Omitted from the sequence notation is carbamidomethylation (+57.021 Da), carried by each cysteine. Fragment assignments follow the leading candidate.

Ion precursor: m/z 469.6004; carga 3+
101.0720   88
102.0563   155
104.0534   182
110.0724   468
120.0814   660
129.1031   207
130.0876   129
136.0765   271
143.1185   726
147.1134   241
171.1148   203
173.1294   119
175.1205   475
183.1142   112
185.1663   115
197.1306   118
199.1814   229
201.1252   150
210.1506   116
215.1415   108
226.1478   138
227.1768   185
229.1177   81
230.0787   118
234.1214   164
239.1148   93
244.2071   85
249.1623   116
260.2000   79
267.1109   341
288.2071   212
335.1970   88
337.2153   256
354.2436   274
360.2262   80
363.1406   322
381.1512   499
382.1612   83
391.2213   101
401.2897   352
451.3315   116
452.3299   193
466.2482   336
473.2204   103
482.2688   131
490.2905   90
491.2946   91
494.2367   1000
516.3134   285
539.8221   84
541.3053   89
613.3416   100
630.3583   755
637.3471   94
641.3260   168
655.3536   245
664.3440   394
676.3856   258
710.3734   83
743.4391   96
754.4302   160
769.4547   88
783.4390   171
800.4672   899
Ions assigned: 175.1205 (y1 +R); 288.2071 (y2 +I); 401.2897 (y3 +I); 516.3134 (y4 +D); 630.3583 (y5 +N); 743.4391 (y6 +I); 800.4672 (y7 +G); 267.1109 (b2 +HE); 381.1512 (b3 +N); 494.2367 (b4 +I); 664.3440 (b6 +IG); 613.3416 (y5-NH3); 783.4390 (y7-NH3); 363.1406 (b3-H2O); 239.1148 (a2); 143.1185 (internal-IG-CO); 171.1148 (internal-IG); 199.1814 (internal-II-CO); 201.1252 (internal-DI-CO); 227.1768 (internal-II); 229.1177 (internal-DI); 230.0787 (internal-ND); 102.0563 (immonium E); 110.0724 (immonium H)
Likeliest peptide: HENIIGINDIIR [0.99]
Molecular formula: C61H103N19O19
Monoisotopic mass: 1405.7678 Da
Mass error: +8.2 ppm
Cleavages seen: 10 of 11
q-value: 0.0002

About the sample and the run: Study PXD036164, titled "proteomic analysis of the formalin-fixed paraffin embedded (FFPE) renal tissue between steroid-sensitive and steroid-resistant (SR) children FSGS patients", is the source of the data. Taxon: Homo sapiens. FFPE sections deparaffinized (xylene, ethanol series), lysed/reduced/alkylated at 99°C, trypsin digested, C18 desalted; EASY-nLC 1200 C18 75 min gradient on Q Exactive HF-X, DDA, HCD. Conditions of this sample: material: kidney biopsy, formalin-fixed paraffin-embedded; clinical group: focal segmental glomerulosclerosis (children). Enzyme: trypsin. Fragmentation by HCD.